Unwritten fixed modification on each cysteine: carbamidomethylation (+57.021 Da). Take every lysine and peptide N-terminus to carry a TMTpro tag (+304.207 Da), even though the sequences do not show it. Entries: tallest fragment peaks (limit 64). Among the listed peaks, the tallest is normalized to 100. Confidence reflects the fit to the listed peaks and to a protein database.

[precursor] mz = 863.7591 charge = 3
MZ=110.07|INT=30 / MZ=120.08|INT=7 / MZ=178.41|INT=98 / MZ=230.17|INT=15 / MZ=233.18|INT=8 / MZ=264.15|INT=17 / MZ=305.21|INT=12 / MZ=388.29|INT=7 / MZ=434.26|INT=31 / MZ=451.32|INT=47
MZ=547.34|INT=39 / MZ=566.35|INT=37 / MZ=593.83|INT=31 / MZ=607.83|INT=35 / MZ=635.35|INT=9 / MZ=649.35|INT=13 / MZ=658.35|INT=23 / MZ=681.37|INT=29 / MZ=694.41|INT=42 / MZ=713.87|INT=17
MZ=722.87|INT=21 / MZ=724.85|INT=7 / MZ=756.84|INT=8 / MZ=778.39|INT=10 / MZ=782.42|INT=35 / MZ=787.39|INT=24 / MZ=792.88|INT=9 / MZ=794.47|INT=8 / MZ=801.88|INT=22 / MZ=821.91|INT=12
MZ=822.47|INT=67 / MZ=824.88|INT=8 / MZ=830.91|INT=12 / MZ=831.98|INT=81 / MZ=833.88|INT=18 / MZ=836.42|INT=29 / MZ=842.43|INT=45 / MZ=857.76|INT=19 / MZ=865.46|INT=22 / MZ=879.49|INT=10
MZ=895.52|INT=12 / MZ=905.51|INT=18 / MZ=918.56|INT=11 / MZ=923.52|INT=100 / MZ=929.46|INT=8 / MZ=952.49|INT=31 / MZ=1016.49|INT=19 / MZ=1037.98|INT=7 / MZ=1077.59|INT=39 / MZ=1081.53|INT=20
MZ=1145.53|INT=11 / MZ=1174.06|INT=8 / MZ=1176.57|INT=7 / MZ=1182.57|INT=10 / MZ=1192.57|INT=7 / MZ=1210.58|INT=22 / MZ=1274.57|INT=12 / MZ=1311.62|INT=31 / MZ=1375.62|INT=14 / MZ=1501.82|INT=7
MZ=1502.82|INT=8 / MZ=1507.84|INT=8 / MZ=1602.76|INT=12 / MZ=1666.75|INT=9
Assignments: 110.07 = Imm-H | 120.08 = Imm-F | 305.21 = tag ion | 434.26 = b1 | 451.32 = y1 | 547.34 = b2 | 566.35 = y2 | 607.83 = b8 2+ | 649.35 = b9-H2O 2+ | 658.35 = b9 2+ | 681.37 = y3 | 694.41 = b3 | 713.87 = b10-H2O 2+ | 722.87 = b10 2+ | 724.85 = y10-CH4SO 2+ | 756.84 = y10 2+ | 778.39 = b11-H2O 2+ | 782.42 = y4 | 787.39 = b11 2+ | 794.47 = a4 | 801.88 = y12-CH4SO 2+ | 821.91 = b12-H2O 2+ | 822.47 = b4 | 824.88 = y12-H2O 2+ | 830.91 = b12 2+ | 833.88 = y12 2+ | 842.43 = parent-CH4SO 3+ | 857.76 = parent-H2O 3+ | 865.46 = y5-CH4SO | 895.52 = a5 | 905.51 = b5-H2O | 923.52 = b5 | 929.46 = y5 | 952.49 = y6-CH4SO | 1016.49 = y6 | 1077.59 = b7 | 1081.53 = y7-CH4SO | 1145.53 = y7 | 1210.58 = y8-CH4SO | 1274.57 = y8 | 1311.62 = y9-CH4SO | 1375.62 = y9 | 1602.76 = y12-CH4SO | 1666.75 = y12
Peptide: ELFQTPGHTEESM(ox)TDDK (confident)
Mods: oxidation on M13
Chemical formula: C98[13C]14H175N23[15N]4O40S
Bond coverage: 15 of 16
Order not shown by the fragments: P6-G7

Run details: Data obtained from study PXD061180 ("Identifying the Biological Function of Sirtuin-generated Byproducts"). Sample from Homo sapiens. Recorded for this sample: strain: HCT116; material: cell lysate; extract: soluble fraction after 48-58 °C heat gradient; multiplexed treatments: water control, O-acetyl-ADP-ribose, ADP-ribose, nicotinamide, NAD, AMP (1 mM each). Peptides were produced with trypsin as the protease. Acquired on Orbitrap Fusion Lumos with HCD.